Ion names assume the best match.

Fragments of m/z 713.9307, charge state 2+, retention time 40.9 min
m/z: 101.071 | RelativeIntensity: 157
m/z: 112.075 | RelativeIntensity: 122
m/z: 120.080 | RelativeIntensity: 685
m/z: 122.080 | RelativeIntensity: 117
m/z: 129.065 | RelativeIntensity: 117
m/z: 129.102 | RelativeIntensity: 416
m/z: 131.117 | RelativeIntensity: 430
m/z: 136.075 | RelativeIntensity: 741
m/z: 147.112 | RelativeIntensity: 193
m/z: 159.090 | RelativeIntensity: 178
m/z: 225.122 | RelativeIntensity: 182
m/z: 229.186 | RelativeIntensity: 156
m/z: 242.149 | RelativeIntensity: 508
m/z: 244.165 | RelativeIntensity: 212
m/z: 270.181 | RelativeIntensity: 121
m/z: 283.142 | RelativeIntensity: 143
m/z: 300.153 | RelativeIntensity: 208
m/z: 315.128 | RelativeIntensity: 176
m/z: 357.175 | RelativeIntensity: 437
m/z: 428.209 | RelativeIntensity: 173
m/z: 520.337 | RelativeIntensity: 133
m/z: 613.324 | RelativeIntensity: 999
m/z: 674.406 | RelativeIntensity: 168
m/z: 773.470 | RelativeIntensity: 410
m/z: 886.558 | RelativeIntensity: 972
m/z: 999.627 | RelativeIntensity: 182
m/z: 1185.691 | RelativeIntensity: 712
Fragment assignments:
| m/z | ion |
|---|---|
| 147.112 | y1 +K |
| 674.406 | y6 |
| 773.470 | y7 +V |
| 886.558 | y8 +I |
| 999.627 | y9 +I |
| 1185.691 | y11 +DA |
| 242.149 | b2 +LQ |
| 357.175 | b3 +D |
| 428.209 | b4 +A |
| 129.102 | y1-H2O |
| 225.122 | b2-NH3 |
| 300.153 | DAI internal |
| 315.128 | QDA internal |
| 101.071 | immonium Q |
Peptide candidates: {"LQDAIIVELTALK": 0.99}
PTMs: none
Elemental formula: C65H115N15O20
Theoretical neutral mass: 1425.8443 Da
Error: +1.8 ppm
Matched intensity: 54%
Backbone bonds with an ion: 7 of 12
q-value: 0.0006
Protein: DUF2489 domain-containing protein (VC_0115, Q9KVM6)
Precursor neutral mass: 1425.847 Da
Order taken from the database: L1-Q2, E8-L12

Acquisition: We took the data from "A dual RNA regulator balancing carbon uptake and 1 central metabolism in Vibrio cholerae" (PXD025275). Derived from Vibrio cholerae O1 biovar El Tor str. N16961. Recorded for this sample: material: cell lysate immunoprecipitate; genotype: wild type with empty vector control; treatment: anti-FLAG pull-down; medium: LB; time: mid-log phase. Protease: trypsin. The instrument was Q Exactive Plus, and the fragmentation method was HCD.